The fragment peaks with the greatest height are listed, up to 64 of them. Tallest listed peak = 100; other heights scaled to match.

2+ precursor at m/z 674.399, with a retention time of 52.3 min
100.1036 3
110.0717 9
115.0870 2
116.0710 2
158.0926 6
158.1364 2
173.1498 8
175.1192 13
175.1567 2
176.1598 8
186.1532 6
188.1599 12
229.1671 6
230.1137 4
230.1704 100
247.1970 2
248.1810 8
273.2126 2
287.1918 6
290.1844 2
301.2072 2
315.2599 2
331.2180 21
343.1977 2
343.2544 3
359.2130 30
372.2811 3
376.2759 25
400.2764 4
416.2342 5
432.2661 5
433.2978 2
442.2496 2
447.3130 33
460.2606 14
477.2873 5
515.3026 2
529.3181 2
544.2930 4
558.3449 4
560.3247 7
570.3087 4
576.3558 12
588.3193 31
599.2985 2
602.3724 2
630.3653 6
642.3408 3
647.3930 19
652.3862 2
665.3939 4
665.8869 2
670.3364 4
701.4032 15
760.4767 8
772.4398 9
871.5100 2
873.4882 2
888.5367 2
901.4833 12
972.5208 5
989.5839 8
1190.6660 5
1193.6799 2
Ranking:
#1 [TMT6plex]-ETQLAEAK[TMT6plex]: high
Mods: a TMT 6/10/11-plex tag on the N-terminus and a TMT 6/10/11-plex tag on K8 | Elemental formula: C53[13C]8H104N12[15N]2O19 | Matched intensity: 72% | Bond coverage: 7 of 7 | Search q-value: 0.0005 | Protein: Uncharacterized protein (EMIHUDRAFT_435303, R1CRC7) | Species: Emiliania huxleyi | Measured neutral mass: 1346.783 Da
Ions assigned: y1 at 376.28; y2 at 447.31; y3 at 576.36; y4 at 647.39; y5 at 760.48; y6 at 888.54; y7 at 989.58; b1 at 359.21; b2 at 460.26; b3 at 588.32; b4 at 701.40; b5 at 772.44; b6 at 901.48; b7 at 972.52; y3-18 at 558.34; y4-17 at 630.37; y6-17 at 871.51; b2-18 at 442.25; b3-18 at 570.31; a1 at 331.22; a2 at 432.27; a3 at 560.32; a6 at 873.49; prec-18^2+ at 665.39; prec-17^2+ at 665.89; int(TQ) at 230.11; int(TQL) at 343.20; tag ion at 230.17

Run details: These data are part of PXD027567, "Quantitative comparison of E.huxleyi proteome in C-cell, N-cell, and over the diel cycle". The sample was taken from Emiliania huxleyi. Enzymatic digestion was performed using trypsin. Acquired on Q Exactive HF with HCD.